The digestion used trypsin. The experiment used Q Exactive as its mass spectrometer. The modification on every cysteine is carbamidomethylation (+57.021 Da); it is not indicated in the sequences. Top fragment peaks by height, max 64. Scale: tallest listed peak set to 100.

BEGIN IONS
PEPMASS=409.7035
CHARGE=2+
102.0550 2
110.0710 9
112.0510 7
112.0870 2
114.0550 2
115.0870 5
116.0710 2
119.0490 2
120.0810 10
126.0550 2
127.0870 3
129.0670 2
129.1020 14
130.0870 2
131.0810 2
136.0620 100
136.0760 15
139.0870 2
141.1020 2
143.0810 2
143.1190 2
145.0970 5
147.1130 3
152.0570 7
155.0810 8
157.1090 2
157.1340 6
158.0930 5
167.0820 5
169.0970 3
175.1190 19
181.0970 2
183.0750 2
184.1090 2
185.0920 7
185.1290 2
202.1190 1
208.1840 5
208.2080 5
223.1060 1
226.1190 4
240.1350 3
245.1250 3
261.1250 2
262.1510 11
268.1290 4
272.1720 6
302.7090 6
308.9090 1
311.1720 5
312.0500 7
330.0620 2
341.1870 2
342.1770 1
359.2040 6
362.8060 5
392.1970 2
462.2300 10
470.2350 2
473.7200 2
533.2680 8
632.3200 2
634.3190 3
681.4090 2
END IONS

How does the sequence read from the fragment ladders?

The precursor, m/z 409.7035 with charge state 2+, has neutral mass 817.392 Da.

y series, reading in from the C-terminus, initial value water plus a proton (19.018):
y1 175.1190: +156.1012 = R
y2 262.1510: +87.0320 = S
y4 462.2300: +200.0790 = a gap, perhaps A + E
y5 533.2680: +71.0380 = A
y6 634.3190: +101.0510 = T
From the final y ion to the full peptide (MH+): 184.08 = a gap, perhaps P + S

Here is the b series, read from the N-terminus and starting from a proton (1.007):
b1 114.0550: +113.0477 = A with the terminal +42.01
b2 185.0920: +71.0370 = A

Together the steps give [+42.0106]-AATA[200.0790]SR, with each open stretch written as its mass.

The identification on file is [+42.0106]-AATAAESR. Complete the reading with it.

AE weighs 200.080, for the gap of 200.0790.
Calculated mass 817.393 Da; observed 817.392 Da.

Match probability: 99%
Annotation:
y1+	175.1190
y2+	262.1510
y4+	462.2300
y5+	533.2680
b2+	185.0920
y1-NH3+	158.0930
b2-H2O+	167.0820
b3-H2O+	268.1290
y6+	634.3190
y2-NH3+	245.1250
immonium R-NH3	112.0870
immonium E	102.0550
b1+	114.0550
y1-H2O+	157.1090
y4-NH3++	223.1060